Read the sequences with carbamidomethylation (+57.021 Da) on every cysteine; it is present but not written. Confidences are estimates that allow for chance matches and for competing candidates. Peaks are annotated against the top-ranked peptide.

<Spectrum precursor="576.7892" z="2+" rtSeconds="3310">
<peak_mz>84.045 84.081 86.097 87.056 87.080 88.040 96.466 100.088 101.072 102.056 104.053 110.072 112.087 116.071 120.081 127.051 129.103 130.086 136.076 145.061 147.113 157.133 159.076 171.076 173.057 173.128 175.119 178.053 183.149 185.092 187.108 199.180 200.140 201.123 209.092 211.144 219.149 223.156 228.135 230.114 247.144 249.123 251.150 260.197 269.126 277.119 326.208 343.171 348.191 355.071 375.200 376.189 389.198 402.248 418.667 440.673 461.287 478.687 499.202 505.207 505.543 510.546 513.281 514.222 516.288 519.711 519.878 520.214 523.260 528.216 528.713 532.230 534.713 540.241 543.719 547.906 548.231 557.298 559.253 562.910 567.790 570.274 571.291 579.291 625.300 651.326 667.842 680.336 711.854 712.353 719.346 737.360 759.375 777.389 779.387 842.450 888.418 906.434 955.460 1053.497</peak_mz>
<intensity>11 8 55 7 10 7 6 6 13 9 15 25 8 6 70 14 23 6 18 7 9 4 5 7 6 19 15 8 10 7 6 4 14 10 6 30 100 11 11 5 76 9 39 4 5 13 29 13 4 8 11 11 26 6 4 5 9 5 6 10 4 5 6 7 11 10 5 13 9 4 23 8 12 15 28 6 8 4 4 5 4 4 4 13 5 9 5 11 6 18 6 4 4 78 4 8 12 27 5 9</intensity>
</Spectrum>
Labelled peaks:
ion	m/z
y1	147.113
y3	375.200
y5	579.291
y6	680.336
y7	777.389
y7(2+)	389.198
y8	906.434
y9	1053.497
b2	247.144
b3	376.189
y1-H2O	129.103
y1-NH3	130.086
y7-H2O	759.375
y8-H2O	888.418
a2	219.149
a3	348.191
precursor-H2O(2+)	567.790
imm E-H2O	84.045
imm K-NH3	84.081
imm N	87.056
imm E	102.056
imm F	120.081
Best match: VFEPTGFNNK
Reliability: confident
Formula: C53H77N13O16 | Calculated mass: 1151.5611 Da | Precursor error: +2.4 ppm | Backbone bonds with an ion: 7 of 9 | Source protein: MTOR-associated protein MEAK7 (WBGene00306067, A0A8R1V5B0) | Protein's organism: Pristionchus pacificus | Neutral mass: 1151.564 Da | Order not shown by the fragments: G6-F7

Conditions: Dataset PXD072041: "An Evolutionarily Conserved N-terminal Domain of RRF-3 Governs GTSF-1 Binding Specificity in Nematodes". Species in the dataset: Caenorhabditis briggsae and Pristionchus pacificus. Experimental condition: material: whole animals (gravid adults); genotype: wild type; treatment: IgG control (rabbit IgG); time: adult; extract: immunoprecipitation. Enzyme used for proteolysis: trypsin. Tandem mass spectra were obtained on Q Exactive Plus by means of HCD fragmentation.